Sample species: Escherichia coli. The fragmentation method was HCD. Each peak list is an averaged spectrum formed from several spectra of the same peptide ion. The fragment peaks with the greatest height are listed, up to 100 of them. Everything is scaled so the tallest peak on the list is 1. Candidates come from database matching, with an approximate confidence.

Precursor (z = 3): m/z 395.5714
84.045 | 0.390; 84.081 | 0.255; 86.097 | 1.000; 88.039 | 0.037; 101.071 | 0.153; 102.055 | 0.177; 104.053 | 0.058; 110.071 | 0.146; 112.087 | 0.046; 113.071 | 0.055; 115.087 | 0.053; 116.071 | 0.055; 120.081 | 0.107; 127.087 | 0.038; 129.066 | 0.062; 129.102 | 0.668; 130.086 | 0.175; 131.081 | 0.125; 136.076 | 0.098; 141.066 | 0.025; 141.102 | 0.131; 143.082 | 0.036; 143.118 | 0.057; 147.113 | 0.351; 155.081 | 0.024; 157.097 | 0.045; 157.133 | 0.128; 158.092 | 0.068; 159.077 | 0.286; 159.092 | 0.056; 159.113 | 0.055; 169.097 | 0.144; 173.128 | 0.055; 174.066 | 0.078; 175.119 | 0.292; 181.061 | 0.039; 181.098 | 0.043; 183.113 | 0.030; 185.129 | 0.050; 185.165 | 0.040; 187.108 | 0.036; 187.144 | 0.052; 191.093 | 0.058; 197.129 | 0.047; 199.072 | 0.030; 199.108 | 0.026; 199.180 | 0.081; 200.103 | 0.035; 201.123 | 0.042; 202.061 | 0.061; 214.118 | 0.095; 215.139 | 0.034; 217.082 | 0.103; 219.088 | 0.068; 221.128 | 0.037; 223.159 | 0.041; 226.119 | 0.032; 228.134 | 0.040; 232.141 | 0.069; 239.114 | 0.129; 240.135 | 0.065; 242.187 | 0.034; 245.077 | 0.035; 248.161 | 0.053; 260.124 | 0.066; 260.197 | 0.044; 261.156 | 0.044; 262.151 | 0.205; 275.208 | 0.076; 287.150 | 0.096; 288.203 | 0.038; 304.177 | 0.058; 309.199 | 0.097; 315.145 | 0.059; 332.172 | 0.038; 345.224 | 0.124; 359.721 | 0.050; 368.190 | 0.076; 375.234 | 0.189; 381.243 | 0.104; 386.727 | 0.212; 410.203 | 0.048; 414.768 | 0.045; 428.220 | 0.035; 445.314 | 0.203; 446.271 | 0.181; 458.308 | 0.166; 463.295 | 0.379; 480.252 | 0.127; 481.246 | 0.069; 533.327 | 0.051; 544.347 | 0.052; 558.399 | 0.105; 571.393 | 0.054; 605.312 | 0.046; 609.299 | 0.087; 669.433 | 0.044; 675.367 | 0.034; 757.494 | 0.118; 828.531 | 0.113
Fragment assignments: {"y1": 147.113, "y2": 275.208, "y4": 445.314, "y4 2+": 223.159, "y5": 558.399, "y7": 757.494, "y8": 828.531, "y8 2+": 414.768, "y9 2+": 463.295, "y9 3+": 309.199, "b2": 159.077, "b3": 260.124, "y1-H2O": 129.102, "y1-NH3": 130.086, "y6-NH3": 669.433, "y11-H2O 2+": 533.327, "b2-H2O": 141.066, "b5-H2O": 410.203, "b6-H2O": 481.246, "b7-H2O": 609.299, "a2": 131.081, "PAA internal": 240.135, "PAAQ internal": 368.190, "imm(Q-NH3)": 84.045, "imm(K-NH3)": 84.081, "imm(L/I)": 86.097, "imm(Q)": 101.071}
First choice: TGTPAAQIGLKK [high]
Modifications: none | Elemental formula: C52H93N15O16 | Calculated mass: 1183.6925 Da | Intensity explained: 48% | Bonds covered: 8 of 11 | Protein match: Periplasmic serine endoprotease DegP (degP, P0C0V0) | Position in protein: 418-429 | Protein's organism: Escherichia coli